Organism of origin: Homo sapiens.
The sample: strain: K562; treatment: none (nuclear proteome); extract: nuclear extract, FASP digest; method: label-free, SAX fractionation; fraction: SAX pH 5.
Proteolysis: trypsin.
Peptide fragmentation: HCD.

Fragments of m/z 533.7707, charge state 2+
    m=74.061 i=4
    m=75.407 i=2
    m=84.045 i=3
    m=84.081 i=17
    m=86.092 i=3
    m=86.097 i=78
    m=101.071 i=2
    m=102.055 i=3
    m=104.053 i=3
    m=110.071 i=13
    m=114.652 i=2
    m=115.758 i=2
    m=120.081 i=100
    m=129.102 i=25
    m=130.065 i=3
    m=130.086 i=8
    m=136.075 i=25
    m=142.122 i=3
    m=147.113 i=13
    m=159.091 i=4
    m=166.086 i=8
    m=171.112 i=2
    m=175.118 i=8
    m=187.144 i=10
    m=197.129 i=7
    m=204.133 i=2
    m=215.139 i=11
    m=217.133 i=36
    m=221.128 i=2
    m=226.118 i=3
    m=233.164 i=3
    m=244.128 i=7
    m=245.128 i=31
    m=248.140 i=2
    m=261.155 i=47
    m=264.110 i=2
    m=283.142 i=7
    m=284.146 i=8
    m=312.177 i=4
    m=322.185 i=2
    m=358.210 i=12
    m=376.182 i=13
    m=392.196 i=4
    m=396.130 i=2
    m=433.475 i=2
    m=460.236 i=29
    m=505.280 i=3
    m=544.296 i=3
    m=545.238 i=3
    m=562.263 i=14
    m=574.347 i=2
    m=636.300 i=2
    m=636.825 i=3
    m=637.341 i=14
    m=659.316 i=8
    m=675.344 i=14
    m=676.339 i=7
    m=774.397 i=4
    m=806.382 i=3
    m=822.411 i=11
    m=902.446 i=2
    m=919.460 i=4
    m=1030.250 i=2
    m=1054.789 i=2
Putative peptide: FPFLWN(+0.98)NK - very high, 98%
Mods: deamidation on N6
Molecular formula: C54H71N11O12
Intensity explained: 72%
Cleavages seen: 7 of 7
From protein: Anaphase-promoting complex subunit 4 (ANAPC4, Q9UJX5)
Protein positions: 572-579
Protein's organism: Homo sapiens
Residues whose order the peaks leave open: none
Ion assignments: {"120.081": "Imm-F", "86.097": "Imm-L/I", "261.155": "y(2)", "217.133": "a(2)", "245.128": "b(2)", "460.236": "y(7)++", "129.102": "y(1)-H2O", "84.081": "Imm-K-NH3", "562.263": "y(4)", "675.344": "y(5)", "147.113": "y(1)", "376.182": "y(3)", "358.210": "internal-PFL", "822.411": "y(6)", "130.086": "y(1)-NH3", "659.316": "internal-PFLWN(+0.98)", "244.128": "y(2)-NH3", "159.091": "Imm-W", "392.196": "b(3)", "919.460": "y(7)", "545.238": "y(4)-NH3", "505.280": "b(4)", "806.382": "b(6)", "902.446": "y(7)-NH3"}